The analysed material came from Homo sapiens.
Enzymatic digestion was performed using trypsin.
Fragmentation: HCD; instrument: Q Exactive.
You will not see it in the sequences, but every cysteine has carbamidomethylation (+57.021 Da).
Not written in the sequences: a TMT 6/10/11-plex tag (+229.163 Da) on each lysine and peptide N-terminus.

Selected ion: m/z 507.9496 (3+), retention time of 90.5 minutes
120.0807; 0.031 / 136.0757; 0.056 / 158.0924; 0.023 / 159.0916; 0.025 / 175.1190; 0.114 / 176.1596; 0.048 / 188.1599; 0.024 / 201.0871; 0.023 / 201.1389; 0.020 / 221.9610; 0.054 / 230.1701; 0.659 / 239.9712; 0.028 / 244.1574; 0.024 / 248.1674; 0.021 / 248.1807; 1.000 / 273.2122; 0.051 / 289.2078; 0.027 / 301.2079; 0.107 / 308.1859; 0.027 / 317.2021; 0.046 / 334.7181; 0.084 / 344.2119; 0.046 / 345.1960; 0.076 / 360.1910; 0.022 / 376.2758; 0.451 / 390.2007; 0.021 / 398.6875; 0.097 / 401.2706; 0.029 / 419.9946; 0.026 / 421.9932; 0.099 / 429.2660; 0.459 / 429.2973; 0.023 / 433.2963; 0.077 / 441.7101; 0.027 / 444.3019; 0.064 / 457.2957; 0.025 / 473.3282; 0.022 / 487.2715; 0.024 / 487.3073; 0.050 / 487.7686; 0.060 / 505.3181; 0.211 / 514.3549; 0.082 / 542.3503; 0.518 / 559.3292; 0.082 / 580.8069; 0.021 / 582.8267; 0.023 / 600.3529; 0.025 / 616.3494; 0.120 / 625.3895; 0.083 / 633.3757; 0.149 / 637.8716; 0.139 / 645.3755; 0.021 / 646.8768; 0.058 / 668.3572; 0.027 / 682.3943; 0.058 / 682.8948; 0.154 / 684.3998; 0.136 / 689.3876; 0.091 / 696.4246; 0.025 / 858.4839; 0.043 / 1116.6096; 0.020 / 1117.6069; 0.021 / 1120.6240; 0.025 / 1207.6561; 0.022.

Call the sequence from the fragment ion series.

The precursor's neutral mass is 1520.827 Da, given m/z 507.9496 and charge 3+.

y ladder, read from the C-terminal end, beginning with water plus a proton (19.018):
y1 376.2758: +357.2580 = K(+229.16)
y2 505.3181: +129.0423 = E
y3 633.3757: +128.0576 = Q
The whole peptide (MH+) lies 888.46 above the last y ion, matching residues left unassigned

For the b series, read from the N-terminus and start from a proton (1.007):
b1 301.2079: +300.2006 = A with the terminal +229.16
b2 429.2660: +128.0581 = Q
b3 542.3503: +113.0843 = L/I
b4 689.3876: +147.0373 = M(+15.99)

Across the two ladders, b 689.3876 to the complement of y 633.3757: 200.08 = a gap that could be A + E

The steps fix AQLM(ox){200.08}QEK, where a mass stands for residues that they leave open. Mass does not tell L from I, so L stands for either.

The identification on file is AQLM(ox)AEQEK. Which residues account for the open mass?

The gap of 200.08 is AE, calculated 200.080.
Peptide mass: 1520.827 Da (calculated).

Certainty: secure
Marked peaks: {"whole tag": 230.1701, "y2-H2O++": 244.1574, "a1": 273.2122, "b1": 301.2079, "y3-H2O++": 308.1859, "y1": 376.2758, "a2": 401.2706, "b2": 429.2660, "y2-H2O": 487.3073, "y2": 505.3181, "a3": 514.3549, "b3": 542.3503, "y3-NH3": 616.3494, "b4-CH4SO": 625.3895, "y3": 633.3757, "b4": 689.3876, "b5-CH4SO": 696.4246}